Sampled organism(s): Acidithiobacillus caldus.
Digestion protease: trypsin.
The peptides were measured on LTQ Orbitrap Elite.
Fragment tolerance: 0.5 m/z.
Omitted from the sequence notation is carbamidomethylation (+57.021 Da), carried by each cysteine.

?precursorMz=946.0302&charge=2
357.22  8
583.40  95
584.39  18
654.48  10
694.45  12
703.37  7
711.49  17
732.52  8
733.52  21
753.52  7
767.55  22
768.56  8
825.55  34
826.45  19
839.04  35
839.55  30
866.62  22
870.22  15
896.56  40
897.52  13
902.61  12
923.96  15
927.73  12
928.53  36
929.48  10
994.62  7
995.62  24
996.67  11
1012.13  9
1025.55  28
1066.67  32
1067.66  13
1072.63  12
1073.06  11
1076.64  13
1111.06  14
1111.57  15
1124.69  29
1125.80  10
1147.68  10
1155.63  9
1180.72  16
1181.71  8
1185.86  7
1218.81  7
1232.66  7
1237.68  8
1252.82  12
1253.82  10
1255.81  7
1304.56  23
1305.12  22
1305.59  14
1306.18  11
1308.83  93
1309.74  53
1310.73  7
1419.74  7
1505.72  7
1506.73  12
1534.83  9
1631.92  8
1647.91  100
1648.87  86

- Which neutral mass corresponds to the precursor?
  Taking the proton mass 1.00728 off the m/z and then multiplying by 2 gives 1890.046 Da.

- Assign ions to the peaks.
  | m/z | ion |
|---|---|
| 357.22 | y3 +LPK |
| 583.40 | y5 +PE |
| 711.49 | y6 +Q |
| 825.55 | y7 +N |
| 896.56 | y8 +A |
| 1025.55 | y9 +E |
| 1124.69 | y10 +V |
| 1237.68 | y11 +L |
| 733.52 | y13^2 +DL |
| 654.48 | b6 |
| 767.55 | b7 +L |
| 866.62 | b8 +V |
| 995.62 | b9 +E |
| 1066.67 | b10 +A |
| 1180.72 | b11 +N |
| 1308.83 | b12 +Q |
| 1534.83 | b14 +PE |
| 1647.91 | b15 +L |
| 694.45 | y6-17 |
| 584.39 | y5 isotope |
| 768.56 | b7 isotope |
| 826.45 | y7 isotope |
| 897.52 | y8 isotope |
| 996.67 | b9 isotope |
| 1067.66 | b10 isotope |
| 1125.80 | y10 isotope |
| 1181.71 | b11 isotope |
| 1309.74 | b12 isotope |
| 1648.87 | b15 isotope |

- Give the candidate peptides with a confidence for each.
  AQILDLLVEANQPELPK
ID confidence: very strong
Could also be: none close